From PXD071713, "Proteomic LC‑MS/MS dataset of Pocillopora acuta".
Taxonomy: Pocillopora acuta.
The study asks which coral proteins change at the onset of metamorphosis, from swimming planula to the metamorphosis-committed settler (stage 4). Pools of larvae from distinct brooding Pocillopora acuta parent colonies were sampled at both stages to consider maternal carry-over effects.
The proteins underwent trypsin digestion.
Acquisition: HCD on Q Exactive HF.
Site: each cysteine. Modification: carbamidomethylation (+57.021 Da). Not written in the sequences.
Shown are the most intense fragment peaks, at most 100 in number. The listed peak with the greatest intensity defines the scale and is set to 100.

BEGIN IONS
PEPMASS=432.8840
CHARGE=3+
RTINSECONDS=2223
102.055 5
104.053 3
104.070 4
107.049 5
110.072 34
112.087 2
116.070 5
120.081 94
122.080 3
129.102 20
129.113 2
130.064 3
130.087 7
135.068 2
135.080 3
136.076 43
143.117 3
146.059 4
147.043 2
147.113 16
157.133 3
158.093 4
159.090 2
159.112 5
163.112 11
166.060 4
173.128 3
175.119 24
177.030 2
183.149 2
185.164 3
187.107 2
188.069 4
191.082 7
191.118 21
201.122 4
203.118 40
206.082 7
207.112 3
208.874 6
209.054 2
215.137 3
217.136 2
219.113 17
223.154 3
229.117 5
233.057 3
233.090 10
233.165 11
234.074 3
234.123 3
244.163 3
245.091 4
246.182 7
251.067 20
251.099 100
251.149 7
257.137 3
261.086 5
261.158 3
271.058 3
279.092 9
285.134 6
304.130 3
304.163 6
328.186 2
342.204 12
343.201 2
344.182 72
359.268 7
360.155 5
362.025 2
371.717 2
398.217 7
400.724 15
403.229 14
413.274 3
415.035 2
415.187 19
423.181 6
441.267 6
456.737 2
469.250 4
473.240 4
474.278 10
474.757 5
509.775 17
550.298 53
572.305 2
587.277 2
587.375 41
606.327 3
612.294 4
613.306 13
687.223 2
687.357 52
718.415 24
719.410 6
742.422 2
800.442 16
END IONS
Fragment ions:
ion	m/z
y1 +R	175.119
y2 +E	304.163
y3 +V	403.229
y4 +F	550.298
y5 +H	687.357
y5^2	344.182
y6 +I	800.442
y6^2	400.724
y8^2 +AF	509.775
y1-NH3	158.093
b2-H2O	261.086
a2	251.099
internal AF-CO	191.118
internal VE-CO	201.122
internal AF	219.113
internal IH-CO	223.154
internal VE	229.117
internal FI-CO	233.165
internal IH	251.149
internal HF-CO	257.137
internal FI	261.158
internal HF	285.134
internal FIH	398.217
E immonium	102.055
H immonium	110.072
R-NH3 immonium	112.087
F immonium	120.081
R immonium	129.113
Y immonium	136.076
Sequence: DYAFIHFVER
Probability: 0.99
Elemental formula: C62H85N15O16; Calculated mass: 1295.6299 Da; Precursor error: +0.2 ppm; Intensity explained: 59%; Cleavages seen: 7 of 9; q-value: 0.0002; Residues whose order the peaks leave open: D1-Y2, A3-F4